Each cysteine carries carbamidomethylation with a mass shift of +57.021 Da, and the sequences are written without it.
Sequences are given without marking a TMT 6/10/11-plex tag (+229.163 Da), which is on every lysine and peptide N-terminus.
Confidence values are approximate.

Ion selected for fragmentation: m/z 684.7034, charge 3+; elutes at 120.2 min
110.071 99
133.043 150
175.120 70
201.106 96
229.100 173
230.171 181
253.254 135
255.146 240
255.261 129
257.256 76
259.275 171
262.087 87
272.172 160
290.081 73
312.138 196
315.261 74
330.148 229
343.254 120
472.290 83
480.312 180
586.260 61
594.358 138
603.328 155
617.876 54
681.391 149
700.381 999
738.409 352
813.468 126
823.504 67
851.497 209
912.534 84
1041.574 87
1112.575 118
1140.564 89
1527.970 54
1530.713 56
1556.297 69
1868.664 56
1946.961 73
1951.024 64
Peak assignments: 110.071 = imm(H), 133.043 = imm(C(cam)), 175.120 = y1, 201.106 = int. PM-CO, 229.100 = int. PM, 230.171 = cleaved tag, 255.146 = y2-NH3, 262.087 = int. CE-CO, 272.172 = y2, 290.081 = int. CE, 312.138 = int. PMT-H2O, 315.261 = a1, 330.148 = int. PMT, 343.254 = b1, 472.290 = y4, 480.312 = b2, 594.358 = b3, 603.328 = y5, 681.391 = b4, 700.381 = y6, 738.409 = b5, 813.468 = y7, 823.504 = a6, 851.497 = b6, 912.534 = y8, 1041.574 = y9, 1112.575 = a8, 1140.564 = b8
Top candidate: LHNSGLCEVIPMTVPR
Certainty: secure
Other possibilities: -
Elemental formula: C86[13C]4H151N24[15N]O25S2
Theoretical neutral mass: 2051.0859 Da
Precursor mass error: +1.2 ppm
Intensity explained: 83%
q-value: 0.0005
Taxon: Mytilus galloprovincialis

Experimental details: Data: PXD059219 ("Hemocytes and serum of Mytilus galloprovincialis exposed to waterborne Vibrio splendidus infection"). The specimen is from Mytilus galloprovincialis. The sample: run type: fraction series; material: hemocytes; tmt mix: 5 control and 5 Vibrio splendidus infected pools; fraction: high pH fraction 6. Digested with trypsin. Instrument used: LTQ Orbitrap Elite.